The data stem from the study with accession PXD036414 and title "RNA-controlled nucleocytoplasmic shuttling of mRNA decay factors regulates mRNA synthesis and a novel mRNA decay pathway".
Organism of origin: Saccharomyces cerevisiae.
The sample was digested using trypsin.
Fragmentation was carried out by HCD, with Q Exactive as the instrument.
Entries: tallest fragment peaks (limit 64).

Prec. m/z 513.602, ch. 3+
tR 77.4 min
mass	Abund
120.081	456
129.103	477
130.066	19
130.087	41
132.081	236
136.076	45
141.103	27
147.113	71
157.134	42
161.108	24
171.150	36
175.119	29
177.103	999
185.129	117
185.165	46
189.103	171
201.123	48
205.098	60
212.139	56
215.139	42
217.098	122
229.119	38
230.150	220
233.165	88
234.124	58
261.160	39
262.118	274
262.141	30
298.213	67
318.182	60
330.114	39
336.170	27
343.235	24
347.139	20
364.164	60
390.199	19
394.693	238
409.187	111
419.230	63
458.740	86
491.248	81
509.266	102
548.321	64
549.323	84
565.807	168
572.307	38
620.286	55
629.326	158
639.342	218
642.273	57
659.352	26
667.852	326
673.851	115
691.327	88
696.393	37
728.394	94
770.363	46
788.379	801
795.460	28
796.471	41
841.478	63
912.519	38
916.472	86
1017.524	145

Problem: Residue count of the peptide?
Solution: Length: 13 residues.

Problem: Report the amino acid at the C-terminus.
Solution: K = lysine.

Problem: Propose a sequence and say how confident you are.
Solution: {"[Carbamidomethyl]-FGFITKPAETQDK": "85%"}

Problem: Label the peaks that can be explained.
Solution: 147.113 is y1, 262.141 is y2, 390.199 is y3, 491.248 is y4, 620.286 is y5, 691.327 is y6, 788.379 is y7, 394.693 is y7++, 916.472 is y8, 458.740 is y8++, 1017.524 is y9, 509.266 is y9++, 565.807 is y10++, 667.852 is y12++, 205.098 is b1, 262.118 is b2, 409.187 is b3, 129.103 is y1-H2O, 130.087 is y1-NH3, 770.363 is y7-H2O, 177.103 is a1, 234.124 is a2, 212.139 is internal TK-H2O, 215.139 is internal IT, 230.150 is internal TK, 233.165 is internal FI-CO, 261.160 is internal FI, 318.182 is internal GFI, 343.235 is internal ITK, 419.230 is internal GFIT, 642.273 is internal PAETQD, 120.081 is Imm-F

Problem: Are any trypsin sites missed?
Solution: Missed cleavages: none.